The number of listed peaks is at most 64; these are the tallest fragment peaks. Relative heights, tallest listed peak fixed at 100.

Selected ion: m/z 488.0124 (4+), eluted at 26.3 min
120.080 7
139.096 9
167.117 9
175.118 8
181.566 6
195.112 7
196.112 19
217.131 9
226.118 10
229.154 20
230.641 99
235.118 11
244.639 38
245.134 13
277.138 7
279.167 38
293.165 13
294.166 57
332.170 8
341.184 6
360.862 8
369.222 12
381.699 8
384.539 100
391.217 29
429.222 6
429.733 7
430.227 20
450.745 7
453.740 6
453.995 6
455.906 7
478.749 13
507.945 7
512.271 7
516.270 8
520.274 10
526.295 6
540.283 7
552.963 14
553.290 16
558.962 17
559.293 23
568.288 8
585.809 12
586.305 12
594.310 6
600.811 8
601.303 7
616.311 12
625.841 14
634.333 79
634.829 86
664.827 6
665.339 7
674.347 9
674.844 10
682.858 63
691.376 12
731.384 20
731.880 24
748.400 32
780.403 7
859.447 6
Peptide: RHPPPPPFQNQQRPPR
Confidence: 0.99
Molecular formula: C87H133N31O21
Error: -4.5 ppm
Source protein: Proline-rich protein 4 (PRR4, Q16378)
Position in protein: 81-96
Protein's organism: Homo sapiens
Ion assignments: 175.118 (y1) | 369.222 (y3) | 512.271 (y8++) | 585.809 (y9++) | 634.333 (y10++) | 682.858 (y11++) | 731.384 (y12++) | 520.274 (y13+++) | 294.166 (b2) | 391.217 (b3) | 196.112 (b3++) | 244.639 (b4++) | 293.165 (b5++) | 674.347 (y11-NH3++) | 277.138 (b2-NH3) | 381.699 (b7-NH3++) | 332.170 (internal HPP) | 429.222 (internal HPPP) | 120.080 (imm(F)) | 634.829 (y10++ iso1) | 674.844 (y11-NH3++ iso1) | 731.880 (y12++ iso1)

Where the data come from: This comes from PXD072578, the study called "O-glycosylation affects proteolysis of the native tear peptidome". The sample comes from Homo sapiens. Sample details: material: tear fluid; extract: endogenous peptides (10 kDa filtrate). Peptides analyzed as is, no protease digest. Fragmentation was carried out by HCD, with Orbitrap Eclipse as the instrument.